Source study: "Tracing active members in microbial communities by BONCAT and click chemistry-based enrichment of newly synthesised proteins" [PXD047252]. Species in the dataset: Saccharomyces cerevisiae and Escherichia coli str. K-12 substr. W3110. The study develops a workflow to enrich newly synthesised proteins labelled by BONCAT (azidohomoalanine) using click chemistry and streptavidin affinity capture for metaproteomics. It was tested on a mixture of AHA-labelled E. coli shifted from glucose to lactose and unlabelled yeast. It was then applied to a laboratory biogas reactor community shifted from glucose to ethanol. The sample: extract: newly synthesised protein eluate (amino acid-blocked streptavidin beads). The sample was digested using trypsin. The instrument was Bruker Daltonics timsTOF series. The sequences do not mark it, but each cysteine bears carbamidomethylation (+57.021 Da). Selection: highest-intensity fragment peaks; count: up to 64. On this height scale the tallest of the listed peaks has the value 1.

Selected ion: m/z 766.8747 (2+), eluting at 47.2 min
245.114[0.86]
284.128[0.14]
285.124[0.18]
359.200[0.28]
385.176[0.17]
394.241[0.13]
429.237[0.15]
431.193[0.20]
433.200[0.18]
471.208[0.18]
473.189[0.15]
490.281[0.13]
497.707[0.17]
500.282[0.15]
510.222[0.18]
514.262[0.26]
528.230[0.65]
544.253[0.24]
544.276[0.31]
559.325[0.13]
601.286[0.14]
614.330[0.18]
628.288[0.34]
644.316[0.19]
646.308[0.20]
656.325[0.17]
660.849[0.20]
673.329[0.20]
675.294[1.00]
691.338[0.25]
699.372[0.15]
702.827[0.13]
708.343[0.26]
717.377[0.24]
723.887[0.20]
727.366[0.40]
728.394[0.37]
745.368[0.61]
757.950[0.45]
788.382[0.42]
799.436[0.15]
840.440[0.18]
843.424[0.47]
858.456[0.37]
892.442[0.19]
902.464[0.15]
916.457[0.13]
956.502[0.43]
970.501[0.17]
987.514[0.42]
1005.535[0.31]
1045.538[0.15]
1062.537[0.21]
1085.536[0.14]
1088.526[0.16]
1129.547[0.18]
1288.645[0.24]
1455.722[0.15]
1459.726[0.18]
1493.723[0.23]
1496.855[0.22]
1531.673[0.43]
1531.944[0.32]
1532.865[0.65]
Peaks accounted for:
245.114 → y2
429.237 → DTVL internal
431.193 → FGPE internal
471.208 → y4
510.222 → y5-18
528.230 → y5
628.288 → b7-18
646.308 → b7
675.294 → y6
717.377 → a8
727.366 → b8-18
745.368 → b8
788.382 → y7
840.440 → b9-18
858.456 → b9
970.501 → y9-18
987.514 → b10-18
1005.535 → b10
1062.537 → b11
1288.645 → b13
Putative peptide: STGIADTVLFGPEPE - strong, 90%
Mods: none; Precursor mass error: -3.8 ppm; Cleavages seen: 6 of 14; From protein: Glutamine synthetase (glnA, P0A9C7); Termini: one end was not made by the enzyme; Residues whose order the peaks leave open: S1-T7, P12-E13, P14-E15